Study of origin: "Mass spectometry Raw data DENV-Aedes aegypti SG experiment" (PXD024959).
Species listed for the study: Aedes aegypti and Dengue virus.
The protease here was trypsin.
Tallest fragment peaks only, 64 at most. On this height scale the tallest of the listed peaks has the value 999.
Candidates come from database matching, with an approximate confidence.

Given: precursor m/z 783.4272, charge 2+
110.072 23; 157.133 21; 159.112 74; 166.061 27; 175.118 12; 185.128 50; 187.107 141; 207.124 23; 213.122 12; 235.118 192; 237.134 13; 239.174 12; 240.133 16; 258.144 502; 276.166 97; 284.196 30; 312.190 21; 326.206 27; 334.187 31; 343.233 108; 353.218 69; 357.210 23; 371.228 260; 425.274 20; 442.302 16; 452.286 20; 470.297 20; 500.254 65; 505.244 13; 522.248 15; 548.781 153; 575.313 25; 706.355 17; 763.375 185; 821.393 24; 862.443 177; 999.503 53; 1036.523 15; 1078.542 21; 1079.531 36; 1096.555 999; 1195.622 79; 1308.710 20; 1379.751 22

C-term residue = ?
R, arginine.

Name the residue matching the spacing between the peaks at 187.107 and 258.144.
The spacing comes out at 71.037. That corresponds to alanine (A), residue mass 71.037.

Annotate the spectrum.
{"175.118": "y1 +R", "276.166": "y2 +T", "575.313": "y5 +GLE", "706.355": "y6 +M", "763.375": "y7 +G", "862.443": "y8 +V", "999.503": "y9 +H", "500.254": "y9++", "1096.555": "y10 +P", "548.781": "y10++", "1195.622": "y11 +V", "1308.710": "y12 +L", "1379.751": "y13 +A", "187.107": "b2 +SV", "258.144": "b3 +A", "371.228": "b4 +L", "470.297": "b5 +V", "1078.542": "y10-H2O", "1079.531": "y10-NH3", "240.133": "b3-H2O", "353.218": "b4-H2O", "452.286": "b5-H2O", "159.112": "a2", "343.233": "a4", "442.302": "a5", "157.133": "AL-CO internal", "185.128": "AL internal", "207.124": "PH-CO internal", "235.118": "PH internal", "237.134": "HV internal", "284.196": "VAL internal", "334.187": "VPH internal", "522.248": "PHVGM internal", "110.072": "imm H"}

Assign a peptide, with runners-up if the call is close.
SVALVPHVGMGLETR, probability 99%